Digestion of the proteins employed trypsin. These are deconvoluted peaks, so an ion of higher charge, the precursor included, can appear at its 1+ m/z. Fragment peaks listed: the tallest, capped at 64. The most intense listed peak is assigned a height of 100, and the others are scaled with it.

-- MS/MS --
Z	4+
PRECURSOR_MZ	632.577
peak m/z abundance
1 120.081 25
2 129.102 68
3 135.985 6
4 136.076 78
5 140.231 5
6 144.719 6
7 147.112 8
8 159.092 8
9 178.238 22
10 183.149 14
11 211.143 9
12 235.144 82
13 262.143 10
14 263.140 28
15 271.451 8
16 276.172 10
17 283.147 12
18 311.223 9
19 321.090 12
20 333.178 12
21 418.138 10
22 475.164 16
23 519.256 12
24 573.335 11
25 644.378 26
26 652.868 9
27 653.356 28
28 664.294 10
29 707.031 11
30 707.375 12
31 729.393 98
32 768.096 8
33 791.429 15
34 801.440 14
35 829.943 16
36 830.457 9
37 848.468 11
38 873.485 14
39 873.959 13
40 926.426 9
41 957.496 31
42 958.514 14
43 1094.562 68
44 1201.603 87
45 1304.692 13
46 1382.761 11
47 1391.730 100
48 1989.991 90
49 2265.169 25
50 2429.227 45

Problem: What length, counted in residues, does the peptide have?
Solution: 22 amino acid residues.

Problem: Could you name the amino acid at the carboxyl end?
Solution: K, that is, lysine.

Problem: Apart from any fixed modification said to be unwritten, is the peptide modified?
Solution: No, there is none to report.

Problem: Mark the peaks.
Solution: 147.112 (y1); 262.143 (y2); 333.178 (y3); 519.256 (y4); 729.393 (y6); 957.496 (y8); 1094.562 (y9); 1304.692 (y11); 1391.730 (y12); 801.440 (y14^2+); 829.943 (y15^2+); 1989.991 (y18); 2265.169 (y20); 263.140 (b2); 926.426 (b8); 129.102 (y1-H2O); 235.144 (a2); 183.149 (PI-CO internal); 211.143 (PI internal); 276.172 (FK internal); 120.081 (immonium F); 136.076 (immonium Y); 159.092 (immonium W)

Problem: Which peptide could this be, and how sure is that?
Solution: VYFKDESGPISPLHDIPLWADK
Probability: 0.99
Also possible: n/a

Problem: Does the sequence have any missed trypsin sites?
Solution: 1, C-terminal to K4.

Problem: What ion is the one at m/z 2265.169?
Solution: Assignment for m/z 2265.169: y20, i.e. the last 20 residues (FKDESGPISPLHDIPLWADK), charge 1+.

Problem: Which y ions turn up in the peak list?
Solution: y1, y2, y3, y4, y6, y8, y9, y11, y12, y14, y15, y18 and y20.